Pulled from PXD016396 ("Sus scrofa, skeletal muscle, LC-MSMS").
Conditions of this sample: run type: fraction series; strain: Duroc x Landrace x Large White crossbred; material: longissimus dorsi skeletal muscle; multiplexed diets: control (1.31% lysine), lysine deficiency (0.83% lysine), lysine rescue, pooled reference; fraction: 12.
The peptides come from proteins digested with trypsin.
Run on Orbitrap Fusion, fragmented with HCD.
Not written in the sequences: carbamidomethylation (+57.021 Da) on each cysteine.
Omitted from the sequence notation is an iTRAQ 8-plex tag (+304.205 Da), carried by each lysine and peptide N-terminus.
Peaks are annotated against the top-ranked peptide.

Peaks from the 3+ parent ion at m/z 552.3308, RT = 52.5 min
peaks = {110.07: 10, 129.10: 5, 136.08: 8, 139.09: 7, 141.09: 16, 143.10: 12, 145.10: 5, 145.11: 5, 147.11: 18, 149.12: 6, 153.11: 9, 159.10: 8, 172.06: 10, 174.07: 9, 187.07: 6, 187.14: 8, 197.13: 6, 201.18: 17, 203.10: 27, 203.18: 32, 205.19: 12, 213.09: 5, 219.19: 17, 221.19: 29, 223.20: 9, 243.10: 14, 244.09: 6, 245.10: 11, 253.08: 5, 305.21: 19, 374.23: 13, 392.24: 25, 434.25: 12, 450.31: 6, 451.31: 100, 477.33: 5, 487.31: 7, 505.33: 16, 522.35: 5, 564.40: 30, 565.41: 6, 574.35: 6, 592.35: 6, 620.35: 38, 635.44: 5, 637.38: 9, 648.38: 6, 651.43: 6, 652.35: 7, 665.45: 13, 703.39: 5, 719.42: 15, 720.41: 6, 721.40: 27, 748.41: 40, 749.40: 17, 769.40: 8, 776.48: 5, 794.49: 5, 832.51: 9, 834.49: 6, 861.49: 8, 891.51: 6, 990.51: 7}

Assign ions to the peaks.
451.31: y1 | 564.40: y2 | 635.44: y3 | 392.24: b1 | 505.33: b2 | 592.35: b3 | 721.40: b4 | 834.49: b5 | 891.51: b6 | 374.23: y4-NH3++ | 487.31: b2-H2O | 574.35: b3-H2O | 703.39: b4-H2O | 477.33: a2

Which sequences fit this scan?
1) SISEIGEALK (99%)

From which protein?
Dystrophin (DMD, Q5GN48), residues 1626 to 1635 (shared; other genes: 8).

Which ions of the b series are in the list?
b1, b2, b3, b4, b5 and b6.

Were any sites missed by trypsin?
It has none.

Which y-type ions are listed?
y1, y2 and y3.